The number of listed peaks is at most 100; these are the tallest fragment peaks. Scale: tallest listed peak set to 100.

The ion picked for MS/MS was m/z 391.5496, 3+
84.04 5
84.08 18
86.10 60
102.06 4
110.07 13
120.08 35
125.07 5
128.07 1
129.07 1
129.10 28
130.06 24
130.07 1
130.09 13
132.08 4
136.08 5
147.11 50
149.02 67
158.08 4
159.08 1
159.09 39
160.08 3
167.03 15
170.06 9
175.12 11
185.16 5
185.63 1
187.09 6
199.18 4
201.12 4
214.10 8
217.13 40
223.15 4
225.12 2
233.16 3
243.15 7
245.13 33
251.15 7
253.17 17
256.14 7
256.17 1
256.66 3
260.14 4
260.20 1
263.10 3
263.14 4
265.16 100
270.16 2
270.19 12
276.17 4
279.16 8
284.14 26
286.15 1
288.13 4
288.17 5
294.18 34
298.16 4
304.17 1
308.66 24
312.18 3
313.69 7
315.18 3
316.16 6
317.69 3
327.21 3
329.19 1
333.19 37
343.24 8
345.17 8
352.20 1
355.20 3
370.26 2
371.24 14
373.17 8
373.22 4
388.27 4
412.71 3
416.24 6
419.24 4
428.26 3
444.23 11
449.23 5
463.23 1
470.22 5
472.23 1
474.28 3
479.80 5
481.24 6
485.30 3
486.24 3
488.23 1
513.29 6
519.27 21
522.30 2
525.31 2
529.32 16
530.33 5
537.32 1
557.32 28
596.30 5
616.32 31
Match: LRTWPWWK
How sure: near certain
Calculated monoisotopic mass: 1171.6291 Da | Error: -1.8 ppm | Share of listed intensity explained: 41% | Cleavages seen: 6 of 7 | Precursor neutral mass: 1171.627 Da | Order not shown by the fragments: L1-R2
Marked peaks: 86.10 -> immonium L/I, 147.11 -> y1, 159.09 -> immonium W, 333.19 -> y2, 616.32 -> y4, 129.10 -> y1-18, 557.32 -> b4, 308.66 -> y4(2+), 519.27 -> y3, 84.08 -> immonium K-17, 253.17 -> b2-17, 529.32 -> a4, 371.24 -> b3, 130.09 -> y1-17, 270.19 -> b2, 444.23 -> RTW internal, 343.24 -> a3, 279.16 -> b4(2+), 316.16 -> y2-17, 470.22 -> WPW internal, 260.14 -> y3(2+), 315.18 -> y2-18, 270.16 -> b4-18(2+)

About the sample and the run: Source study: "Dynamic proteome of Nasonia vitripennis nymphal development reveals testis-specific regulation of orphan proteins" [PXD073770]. Derived from Nasonia vitripennis. Proteolysis: trypsin. The instrument was Q Exactive HF.